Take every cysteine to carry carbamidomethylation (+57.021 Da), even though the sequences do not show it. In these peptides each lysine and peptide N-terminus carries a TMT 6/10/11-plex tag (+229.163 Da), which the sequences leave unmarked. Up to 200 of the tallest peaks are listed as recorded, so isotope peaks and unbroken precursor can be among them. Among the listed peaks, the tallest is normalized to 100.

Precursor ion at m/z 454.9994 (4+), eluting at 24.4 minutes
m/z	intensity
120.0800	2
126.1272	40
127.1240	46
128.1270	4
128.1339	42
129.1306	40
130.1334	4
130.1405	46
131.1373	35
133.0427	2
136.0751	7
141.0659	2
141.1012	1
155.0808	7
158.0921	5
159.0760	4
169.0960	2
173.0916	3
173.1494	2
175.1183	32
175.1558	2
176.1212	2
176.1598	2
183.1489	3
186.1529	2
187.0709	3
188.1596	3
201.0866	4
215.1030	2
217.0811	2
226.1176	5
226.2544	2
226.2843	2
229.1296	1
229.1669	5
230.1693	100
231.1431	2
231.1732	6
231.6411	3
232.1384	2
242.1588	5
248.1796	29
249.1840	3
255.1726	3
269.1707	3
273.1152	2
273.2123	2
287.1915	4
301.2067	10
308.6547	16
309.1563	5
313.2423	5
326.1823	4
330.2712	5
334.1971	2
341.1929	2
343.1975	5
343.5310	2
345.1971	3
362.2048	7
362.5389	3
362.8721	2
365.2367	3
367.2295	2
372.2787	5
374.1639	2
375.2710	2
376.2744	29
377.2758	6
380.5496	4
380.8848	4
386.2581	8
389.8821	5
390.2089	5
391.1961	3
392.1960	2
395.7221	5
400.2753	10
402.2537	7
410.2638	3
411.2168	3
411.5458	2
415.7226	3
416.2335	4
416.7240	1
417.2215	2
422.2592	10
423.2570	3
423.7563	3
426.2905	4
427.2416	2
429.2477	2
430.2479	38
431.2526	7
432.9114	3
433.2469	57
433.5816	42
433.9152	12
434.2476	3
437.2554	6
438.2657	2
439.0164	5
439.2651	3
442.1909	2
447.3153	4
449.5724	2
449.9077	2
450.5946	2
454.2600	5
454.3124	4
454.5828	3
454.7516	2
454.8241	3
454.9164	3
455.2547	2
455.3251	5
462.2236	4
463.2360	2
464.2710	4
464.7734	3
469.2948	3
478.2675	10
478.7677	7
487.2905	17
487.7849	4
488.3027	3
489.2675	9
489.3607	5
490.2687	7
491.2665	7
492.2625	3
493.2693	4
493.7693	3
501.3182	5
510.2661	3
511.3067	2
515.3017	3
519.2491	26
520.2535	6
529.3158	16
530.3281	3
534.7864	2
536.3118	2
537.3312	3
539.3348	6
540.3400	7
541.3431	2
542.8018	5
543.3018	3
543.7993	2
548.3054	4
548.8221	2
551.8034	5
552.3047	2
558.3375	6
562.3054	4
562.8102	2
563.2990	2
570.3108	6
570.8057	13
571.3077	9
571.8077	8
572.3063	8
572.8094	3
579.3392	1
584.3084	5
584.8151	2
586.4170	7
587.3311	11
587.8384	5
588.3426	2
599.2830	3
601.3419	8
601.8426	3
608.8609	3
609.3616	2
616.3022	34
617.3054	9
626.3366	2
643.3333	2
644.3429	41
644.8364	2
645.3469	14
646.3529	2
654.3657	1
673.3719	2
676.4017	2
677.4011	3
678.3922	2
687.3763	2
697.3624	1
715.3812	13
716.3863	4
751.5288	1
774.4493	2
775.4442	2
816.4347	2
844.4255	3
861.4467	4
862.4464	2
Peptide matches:
* AEVDAEKPGATDR - 99%
PTMs: only the fixed ones
Chemical formula: C71[13C]8H131N19[15N]2O27
Monoisotopic mass: 1815.9732 Da
Precursor mass error: -2.6 ppm
Matched intensity: 50%
Bond coverage: 11 of 12
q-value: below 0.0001
Protein: Rho guanine nucleotide exchange factor 1 (ARHGEF1, Q92888)
Protein positions: 289-301
Protein's organism: Homo sapiens
Stretches of unproven order: T11-D12
Matched peaks:
126.1272	tag reporter
127.1240	tag reporter
128.1270	tag reporter
128.1339	tag reporter
129.1306	tag reporter
130.1334	tag reporter
130.1405	tag reporter
131.1373	tag reporter
158.0921	y1-NH3
175.1183	y1
176.1212	y1 isotope
226.1176	int. PGA
230.1693	whole tag
231.1732	whole tag isotope
273.1152	y2-NH3
273.2123	a1
301.2067	b1
308.6547	y6 2+
309.1563	y6 2+ isotope
374.1639	y3-NH3
391.1961	y3
402.2537	a2
430.2479	b2
431.2526	b2 isotope
442.1909	int. PGATD
462.2236	y4
501.3182	a3
511.3067	b3-H2O
519.2491	y5
520.2535	y5 isotope
529.3158	b3
542.8018	y8-H2O 2+
543.3018	y8-H2O 2+ isotope
543.7993	y8-H2O 2+ 2nd isotope
551.8034	y8 2+
552.3047	y8 2+ isotope
601.3419	b7 2+
601.8426	b7 2+ isotope
616.3022	y6
617.3054	y6 isotope
626.3366	b4-H2O
644.3429	b4
644.8364	y10 2+
645.3469	b4 isotope
646.3529	b4 2nd isotope
673.3719	int. DAEK
697.3624	b5-H2O
715.3812	b5
716.3863	b5 isotope
844.4255	b6

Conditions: In terms of species, the sample is from Homo sapiens. Sample conditions: strain: SaOS-2; material: osteosarcoma cells; tmt mix: MST4 overexpression and empty vector control, three replicates each. Proteolytic enzyme: trypsin. MS2 spectra: HCD, acquired on Orbitrap Fusion.